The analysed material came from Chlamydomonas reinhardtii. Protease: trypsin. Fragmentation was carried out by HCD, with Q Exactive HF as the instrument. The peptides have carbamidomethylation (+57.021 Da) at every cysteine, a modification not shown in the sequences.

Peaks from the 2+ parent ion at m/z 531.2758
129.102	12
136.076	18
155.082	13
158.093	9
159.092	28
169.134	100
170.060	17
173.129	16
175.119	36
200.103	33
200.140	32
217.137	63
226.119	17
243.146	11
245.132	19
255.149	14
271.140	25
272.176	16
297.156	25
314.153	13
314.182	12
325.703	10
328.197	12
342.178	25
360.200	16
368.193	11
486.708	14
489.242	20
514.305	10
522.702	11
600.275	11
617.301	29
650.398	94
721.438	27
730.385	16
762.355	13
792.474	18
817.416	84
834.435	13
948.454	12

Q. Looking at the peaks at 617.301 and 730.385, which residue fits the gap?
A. Spacing 113.084 -> leucine or isoleucine (L/I), residue mass 113.084.

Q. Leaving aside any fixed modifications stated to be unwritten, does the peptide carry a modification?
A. None.

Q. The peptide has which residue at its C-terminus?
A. That is arginine (R).

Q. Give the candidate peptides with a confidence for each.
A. LMSLQEANR
Confidence: confident, 99%

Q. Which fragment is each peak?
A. 817.42 y7, 217.14 a2, 175.12 y1, 617.30 y5, 489.24 y4, 245.13 b2, 360.20 y3, 730.39 y6, 314.15 b3-H2O, 948.45 y8, 600.28 y5-NH3, 158.09 y1-NH3
Likely co-fragmented peptide: AGAAAAPPPLAR (2+, m/z 531.81): 200.10 b3, 271.14 b4, 342.18 b5, 650.40 y6, 721.44 y7, 792.47 y8